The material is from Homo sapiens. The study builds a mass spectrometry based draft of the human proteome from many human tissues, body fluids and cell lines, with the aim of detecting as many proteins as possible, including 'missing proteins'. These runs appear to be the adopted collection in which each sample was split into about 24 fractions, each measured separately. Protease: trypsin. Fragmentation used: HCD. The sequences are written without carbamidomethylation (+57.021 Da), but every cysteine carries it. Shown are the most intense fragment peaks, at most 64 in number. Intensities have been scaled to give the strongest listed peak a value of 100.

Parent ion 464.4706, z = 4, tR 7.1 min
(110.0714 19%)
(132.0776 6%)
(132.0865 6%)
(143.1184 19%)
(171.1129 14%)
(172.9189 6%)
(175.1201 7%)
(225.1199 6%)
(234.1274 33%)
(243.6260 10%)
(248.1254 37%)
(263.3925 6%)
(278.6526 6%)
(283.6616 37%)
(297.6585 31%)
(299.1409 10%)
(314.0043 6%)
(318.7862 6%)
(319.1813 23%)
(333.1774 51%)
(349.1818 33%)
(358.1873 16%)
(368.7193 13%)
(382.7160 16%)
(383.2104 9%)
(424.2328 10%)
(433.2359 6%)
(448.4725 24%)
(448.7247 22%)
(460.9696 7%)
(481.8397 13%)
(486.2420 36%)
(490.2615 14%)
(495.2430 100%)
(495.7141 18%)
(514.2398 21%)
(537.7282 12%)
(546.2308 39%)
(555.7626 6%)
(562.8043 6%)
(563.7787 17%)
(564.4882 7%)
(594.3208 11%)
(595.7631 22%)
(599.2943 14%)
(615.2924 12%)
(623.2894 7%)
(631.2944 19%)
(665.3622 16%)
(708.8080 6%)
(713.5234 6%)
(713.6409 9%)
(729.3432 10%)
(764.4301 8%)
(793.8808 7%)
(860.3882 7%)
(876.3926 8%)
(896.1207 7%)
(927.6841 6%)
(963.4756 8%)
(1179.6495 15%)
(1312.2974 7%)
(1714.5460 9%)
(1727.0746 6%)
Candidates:
- SNRHVAVTNM[Oxidation]NEHSSR (confidence 0.99)
Modified residues: oxidation on M10
Mass error: -1.0 ppm
Explained intensity: 66%
Neutral mass: 1853.853 Da
Peak labels: b4 at 495.2430, b6++ at 333.1774, y9++ at 546.2308, b4++ at 248.1254, y4 at 486.2420, y3 at 349.1818, b5++ at 297.6585, precursor-CH4SO++++ at 448.4725, precursor-CH4SO++++ isotope at 448.7247, y10++ at 595.7631, internal VA-CO at 143.1184, y11++ at 631.2944, immonium H at 110.0714, y8++ at 495.7141, b10++ at 563.7787, b6 at 665.3622, b7++ at 382.7160, b3 at 358.1873, b9++ at 490.2615, internal VA at 171.1129, y5 at 615.2924, y9-NH3++ at 537.7282, b5 at 594.3208, y4++ at 243.6260, b8-H2O++ at 424.2328, y6 at 729.3432, y5-H2O++ at 299.1409, b7 at 764.4301, y1 at 175.1201, b8++ at 433.2359